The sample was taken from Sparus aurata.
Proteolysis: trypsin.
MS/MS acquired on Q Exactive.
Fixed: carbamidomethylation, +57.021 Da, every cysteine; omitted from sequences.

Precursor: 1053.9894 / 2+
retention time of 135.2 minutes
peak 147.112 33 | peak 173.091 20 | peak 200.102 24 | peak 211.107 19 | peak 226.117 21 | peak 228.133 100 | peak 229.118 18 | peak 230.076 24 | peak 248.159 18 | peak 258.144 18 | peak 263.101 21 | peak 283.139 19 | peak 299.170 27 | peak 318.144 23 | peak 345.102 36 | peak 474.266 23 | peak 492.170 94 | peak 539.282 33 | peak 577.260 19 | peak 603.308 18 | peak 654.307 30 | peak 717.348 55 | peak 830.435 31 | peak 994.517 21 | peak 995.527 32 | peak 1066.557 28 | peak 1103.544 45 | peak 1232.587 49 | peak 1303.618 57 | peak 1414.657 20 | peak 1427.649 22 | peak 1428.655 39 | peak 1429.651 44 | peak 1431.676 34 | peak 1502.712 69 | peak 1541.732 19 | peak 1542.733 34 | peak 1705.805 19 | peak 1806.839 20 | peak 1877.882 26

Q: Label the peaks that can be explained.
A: y1 +K (147.112), y4 +QAQ (474.266), y5 +E (603.308), y6 +N (717.348), y7 +L (830.435), y9 +SW (1103.544), y10 +E (1232.587), y11 +A (1303.618), y12 +Q (1431.676), y13 +A (1502.712), b2 +FD (263.101), b4 +ND (492.170), y2-NH3 (258.144), y12-NH3 (1414.657), internal AQ (200.102), internal LN (228.133), internal DI (229.118), internal DN (230.076), internal DND (345.102)

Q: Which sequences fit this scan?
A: FDNDIAQAESWLNEQAQK, 99%

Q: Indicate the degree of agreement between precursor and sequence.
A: The computed m/z is 1053.9900; the error is therefore -0.6 ppm.

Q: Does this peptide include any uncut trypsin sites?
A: There are none.

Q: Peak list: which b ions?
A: b2 and b4.

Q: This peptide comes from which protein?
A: Elongation factor Ts, mitochondrial (TSFM, A0A671TIF7), residues 61 to 78.